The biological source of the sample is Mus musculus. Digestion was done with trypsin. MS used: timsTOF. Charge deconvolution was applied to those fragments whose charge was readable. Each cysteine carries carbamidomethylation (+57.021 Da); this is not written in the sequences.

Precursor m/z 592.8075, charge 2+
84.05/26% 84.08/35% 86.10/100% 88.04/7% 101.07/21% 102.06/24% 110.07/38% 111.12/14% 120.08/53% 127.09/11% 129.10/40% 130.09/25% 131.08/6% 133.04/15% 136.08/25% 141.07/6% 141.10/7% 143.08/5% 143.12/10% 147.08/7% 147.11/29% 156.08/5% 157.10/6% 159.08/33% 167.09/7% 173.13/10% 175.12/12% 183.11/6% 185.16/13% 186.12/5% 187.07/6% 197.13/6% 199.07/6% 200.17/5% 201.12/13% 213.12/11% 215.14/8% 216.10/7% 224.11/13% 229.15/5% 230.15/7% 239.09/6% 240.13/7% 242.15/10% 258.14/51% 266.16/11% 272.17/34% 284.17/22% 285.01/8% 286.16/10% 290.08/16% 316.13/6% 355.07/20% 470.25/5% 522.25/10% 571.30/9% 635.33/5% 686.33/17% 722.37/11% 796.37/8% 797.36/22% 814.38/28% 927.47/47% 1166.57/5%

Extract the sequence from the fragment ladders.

In neutral form, the 2+ precursor at m/z 592.8075 has a mass of 1183.600 Da.

We read the y series from the C-terminus, starting from water plus a proton (19.018):
y1 147.11: +128.09 = K
y2 284.17: +137.06 = H
y3 470.25: +186.08 = W
y4 571.30: +101.05 = T
y5 686.33: +115.03 = D
y6 814.38: +128.05 = Q
y7 927.47: +113.09 = L/I
MH+ exceeds the last y ion by 257.14, corresponding to tentatively E + K, or R + T, order unknown

b ladder from the N-terminus, baseline proton = 1.007:
b2 159.08: +158.07 = tentatively A + S, or G + T, order unknown
b3 258.14: +99.06 = V

Combined: <gap 158.07>VLQDTWHK. These steps give only the mass of each gap. L is written for L/I.

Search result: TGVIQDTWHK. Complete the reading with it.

- TG: calculated 158.069, observed 158.07
Calculated mass 1183.599 Da; observed 1183.600 Da.

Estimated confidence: 0.99
Interpreted peaks:
86.10 → imm. L/I
258.14 → b3
927.47 → y7
129.10 → y1-H2O
110.07 → imm. H
84.08 → imm. K-NH3
159.08 → b2
147.11 → y1
814.38 → y6
84.05 → imm. Q-NH3
130.09 → y1-NH3
797.36 → y6-NH3
284.17 → y2
101.07 → imm. Q
686.33 → y5
266.16 → y2-H2O
242.15 → int IQ
571.30 → y4
796.37 → y6-H2O
88.04 → imm. D
240.13 → b3-H2O
131.08 → a2
141.07 → b2-H2O
157.10 → int GV
470.25 → y3